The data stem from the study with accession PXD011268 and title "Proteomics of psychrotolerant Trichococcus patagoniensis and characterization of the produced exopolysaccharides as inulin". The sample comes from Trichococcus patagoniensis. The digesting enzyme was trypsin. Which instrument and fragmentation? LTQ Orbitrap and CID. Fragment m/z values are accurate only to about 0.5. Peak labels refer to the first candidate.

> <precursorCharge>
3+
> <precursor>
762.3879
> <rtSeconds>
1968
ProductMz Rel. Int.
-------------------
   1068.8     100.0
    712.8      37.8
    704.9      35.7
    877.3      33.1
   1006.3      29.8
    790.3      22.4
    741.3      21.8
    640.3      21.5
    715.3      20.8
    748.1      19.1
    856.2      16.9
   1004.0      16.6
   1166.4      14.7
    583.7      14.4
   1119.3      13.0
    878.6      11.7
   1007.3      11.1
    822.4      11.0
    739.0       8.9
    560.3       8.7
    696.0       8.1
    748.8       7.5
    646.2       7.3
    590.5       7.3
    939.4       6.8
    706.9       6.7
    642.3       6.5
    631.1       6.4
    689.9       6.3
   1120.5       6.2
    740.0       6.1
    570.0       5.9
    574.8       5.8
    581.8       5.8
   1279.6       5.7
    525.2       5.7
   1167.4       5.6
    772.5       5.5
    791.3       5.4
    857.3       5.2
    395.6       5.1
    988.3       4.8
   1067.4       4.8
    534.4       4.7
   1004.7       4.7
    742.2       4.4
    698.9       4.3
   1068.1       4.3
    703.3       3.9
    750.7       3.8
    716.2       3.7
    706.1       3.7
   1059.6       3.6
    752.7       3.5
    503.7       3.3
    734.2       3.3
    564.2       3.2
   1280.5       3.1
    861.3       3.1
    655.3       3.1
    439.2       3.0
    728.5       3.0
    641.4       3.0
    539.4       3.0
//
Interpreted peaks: b19++ at 1068.8; b19+++ at 712.8; b13++ at 704.9; y7 at 877.3; y8 at 1006.3; y6 at 790.3; b7 at 741.3; b12++ at 640.3; y12++ at 715.3; b14++ at 748.1; b8 at 856.2; b18++ at 1004.0; b11 at 1166.4; b11++ at 583.7; y9 at 1119.3; y15++ at 878.6; y8 M+1 at 1007.3; y14++ at 822.4; y9++ at 560.3; b17++ at 939.4; b6 at 642.3; y9 M+1 at 1120.5; b12 at 1279.6; b11 M+1 at 1167.4; y6 M+1 at 791.3; b8 M+1 at 857.3; y8-H2O at 988.3; b10 at 1067.4; b10++ at 534.4; b7 M+1 at 742.2; y4 at 564.2; b12 M+1 at 1280.5; b16++ at 861.3
Ranking:
* AKDITIVDPNVIESPEREEM | 99%
PTMs: none
Theoretical neutral mass: 2284.1257 Da
Precursor error: +7.1 ppm
Share of listed intensity explained: 77%
Protein: Peptidoglycan/xylan/chitin deacetylase (PgdA/CDA1 family) (C8U37_10888, A0A2T5IL22)
Protein positions: 440-459
Stretches of unproven order: A1-T5, P9-N10, P15-E16